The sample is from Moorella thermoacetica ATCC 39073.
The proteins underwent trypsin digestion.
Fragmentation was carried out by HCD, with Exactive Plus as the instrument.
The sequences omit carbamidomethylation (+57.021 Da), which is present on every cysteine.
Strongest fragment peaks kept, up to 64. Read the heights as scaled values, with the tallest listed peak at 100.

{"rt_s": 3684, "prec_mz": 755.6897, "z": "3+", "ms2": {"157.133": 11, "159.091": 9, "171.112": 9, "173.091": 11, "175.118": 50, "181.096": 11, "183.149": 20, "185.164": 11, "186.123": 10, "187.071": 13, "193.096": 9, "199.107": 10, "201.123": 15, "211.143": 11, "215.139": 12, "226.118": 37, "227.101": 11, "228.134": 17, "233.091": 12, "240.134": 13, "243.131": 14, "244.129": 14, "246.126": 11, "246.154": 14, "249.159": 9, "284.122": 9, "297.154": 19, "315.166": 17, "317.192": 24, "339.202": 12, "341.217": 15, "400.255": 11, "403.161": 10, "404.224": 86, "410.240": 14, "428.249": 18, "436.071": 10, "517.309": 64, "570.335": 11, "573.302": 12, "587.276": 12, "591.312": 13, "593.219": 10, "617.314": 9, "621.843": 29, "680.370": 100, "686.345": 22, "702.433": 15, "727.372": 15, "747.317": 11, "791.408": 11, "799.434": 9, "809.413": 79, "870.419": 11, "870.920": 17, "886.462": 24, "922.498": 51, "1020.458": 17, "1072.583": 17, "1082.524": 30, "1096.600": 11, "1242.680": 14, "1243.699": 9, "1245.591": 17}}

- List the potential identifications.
  AATALYGQDEYCLEYISAAR
P(correct): 99%

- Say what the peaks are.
  175.118 is y1 +R; 246.154 is y2 +A; 317.192 is y3 +A; 404.224 is y4 +S; 517.309 is y5 +I; 680.370 is y6 +Y; 809.413 is y7 +E; 922.498 is y8 +L; 1082.524 is y9 +C; 1245.591 is y10 +Y; 244.129 is b3 +AAT; 315.166 is b4 +A; 428.249 is b5 +L; 591.312 is b6 +Y; 1020.458 is b10; 791.408 is y7-H2O; 226.118 is b3-H2O; 297.154 is b4-H2O; 410.240 is b5-H2O; 573.302 is b6-H2O; 400.255 is a5; 173.091 is internal-AT; 201.123 is internal-IS; 215.139 is internal-LE-CO; 243.131 is internal-LE; 403.161 is internal-CLE

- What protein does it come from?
  5-methyltetrahydrofolate--homocysteine S-methyltransferase (Moth_2115, Q2RGN2), residues 240 to 259; it is shared, with other genes numbering 1.

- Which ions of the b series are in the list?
  b3, b4, b5, b6 and b10.

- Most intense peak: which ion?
  m/z 680.370 = y6; the last 6 residues (YISAAR), charge 1+.